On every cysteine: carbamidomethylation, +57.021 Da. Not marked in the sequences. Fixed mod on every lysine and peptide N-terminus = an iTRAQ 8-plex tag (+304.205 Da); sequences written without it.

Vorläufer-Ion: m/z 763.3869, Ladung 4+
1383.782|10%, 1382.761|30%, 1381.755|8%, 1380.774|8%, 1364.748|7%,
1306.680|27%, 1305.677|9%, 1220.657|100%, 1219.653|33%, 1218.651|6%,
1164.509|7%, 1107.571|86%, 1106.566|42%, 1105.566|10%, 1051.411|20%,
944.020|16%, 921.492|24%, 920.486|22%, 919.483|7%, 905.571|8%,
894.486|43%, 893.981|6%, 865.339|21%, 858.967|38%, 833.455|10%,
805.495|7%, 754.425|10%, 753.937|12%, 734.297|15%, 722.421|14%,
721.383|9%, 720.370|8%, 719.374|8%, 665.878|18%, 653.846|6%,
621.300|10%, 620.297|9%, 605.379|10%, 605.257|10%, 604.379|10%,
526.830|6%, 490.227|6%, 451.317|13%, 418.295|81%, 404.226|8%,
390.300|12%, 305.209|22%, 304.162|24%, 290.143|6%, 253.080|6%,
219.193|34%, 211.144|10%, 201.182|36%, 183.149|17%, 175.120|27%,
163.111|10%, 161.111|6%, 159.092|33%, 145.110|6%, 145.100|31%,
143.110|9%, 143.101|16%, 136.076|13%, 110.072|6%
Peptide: SLKDYDITGDAVIWMEDADER
How sure: 0.99
Mods: only the fixed ones | Precursor error: +0.7 ppm | Explained intensity: 26% | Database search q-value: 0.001 | From protein: Polyubiquitin (C7M84_006454, A0A423UAT9) | Location: 155-175 | Organism: Penaeus vannamei
Labelled peaks:
| m/z | ion |
|---|---|
| 175.12 | y1 |
| 304.16 | y2 |
| 490.23 | y4 |
| 605.26 | y5 |
| 734.30 | y6 |
| 865.34 | y7 |
| 1051.41 | y8 |
| 1164.51 | y9 |
| 526.83 | b4++ |
| 665.88 | b6++ |
| 722.42 | b7++ |
| 858.97 | b10++ |
| 894.49 | b11++ |
| 944.02 | b12++ |
| 136.08 | Imm-Y |
| 159.09 | Imm-W |
Further peaks fit a co-eluting peptide: LWSLVSEQTR (2+, m/z 761.93): y3 404.23, b2 604.38, y5 620.30, y6 719.37, y8 919.48, y9 1105.57

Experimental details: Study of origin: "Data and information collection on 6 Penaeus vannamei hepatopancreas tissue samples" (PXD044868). In terms of species, the sample is from Penaeus vannamei. Sample details: material: hepatopancreas; treatment: white spot syndrome virus infection; time: 12 h post infection. The protein sample was treated with trypsin for digestion. Instrument of acquisition: Q Exactive HF.